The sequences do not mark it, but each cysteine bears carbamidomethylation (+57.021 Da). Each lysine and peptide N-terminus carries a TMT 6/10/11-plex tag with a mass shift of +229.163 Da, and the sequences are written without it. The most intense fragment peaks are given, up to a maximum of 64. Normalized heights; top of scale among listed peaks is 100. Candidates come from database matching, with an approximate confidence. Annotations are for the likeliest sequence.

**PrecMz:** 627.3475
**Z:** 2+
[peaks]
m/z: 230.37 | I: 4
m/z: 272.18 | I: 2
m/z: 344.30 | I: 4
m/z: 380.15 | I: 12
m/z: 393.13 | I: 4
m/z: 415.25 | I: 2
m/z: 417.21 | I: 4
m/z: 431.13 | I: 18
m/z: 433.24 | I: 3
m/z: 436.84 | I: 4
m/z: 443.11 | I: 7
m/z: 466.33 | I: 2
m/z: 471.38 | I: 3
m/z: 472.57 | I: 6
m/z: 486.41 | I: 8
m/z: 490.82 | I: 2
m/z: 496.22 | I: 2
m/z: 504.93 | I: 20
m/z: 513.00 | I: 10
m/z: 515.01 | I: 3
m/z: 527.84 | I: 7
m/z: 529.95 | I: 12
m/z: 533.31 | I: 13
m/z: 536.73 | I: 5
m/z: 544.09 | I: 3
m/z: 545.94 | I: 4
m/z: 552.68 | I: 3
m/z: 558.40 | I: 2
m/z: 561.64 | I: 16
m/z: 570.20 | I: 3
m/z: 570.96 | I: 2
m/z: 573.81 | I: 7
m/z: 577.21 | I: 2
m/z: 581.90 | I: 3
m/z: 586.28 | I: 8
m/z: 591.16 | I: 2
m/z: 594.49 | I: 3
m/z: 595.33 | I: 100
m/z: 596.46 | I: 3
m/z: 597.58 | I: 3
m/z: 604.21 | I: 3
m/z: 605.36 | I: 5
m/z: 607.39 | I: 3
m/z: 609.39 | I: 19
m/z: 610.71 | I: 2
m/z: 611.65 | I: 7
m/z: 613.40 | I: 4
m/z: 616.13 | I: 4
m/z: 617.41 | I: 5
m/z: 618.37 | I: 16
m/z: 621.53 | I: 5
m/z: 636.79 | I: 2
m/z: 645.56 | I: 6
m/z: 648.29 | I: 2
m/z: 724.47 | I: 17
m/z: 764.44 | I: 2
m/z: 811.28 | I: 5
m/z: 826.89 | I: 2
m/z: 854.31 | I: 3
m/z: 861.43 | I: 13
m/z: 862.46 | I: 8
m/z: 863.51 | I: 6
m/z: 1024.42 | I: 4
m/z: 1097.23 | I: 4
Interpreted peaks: {"393.13": "y4", "529.95": "y5", "811.28": "y8", "344.30": "b1", "443.11": "b2", "724.47": "b5", "861.43": "b6", "431.13": "b6^2", "504.93": "b7^2", "533.31": "b8^2", "561.64": "b9^2", "415.25": "a2", "618.37": "precursor-H2O^2", "862.46": "b6 iso1"}
Call: NVPALHM[+15.9949]GGL
Est. probability: 99%
Modified residues: oxidation on M7; Mass error: +0.3 ppm; Matched intensity: 33%; From protein: MAP kinase kinase PBS2 (PBS2, P08018); Protein positions: 659-668; Protein's organism: Saccharomyces cerevisiae; Measured neutral mass: 1252.680 Da; Order not fixed by the main ion series: P3-L5

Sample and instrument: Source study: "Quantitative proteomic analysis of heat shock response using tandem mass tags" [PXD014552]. The sample is from Saccharomyces cerevisiae. Fragments were measured at unit resolution, so match them within 0.5 m/z.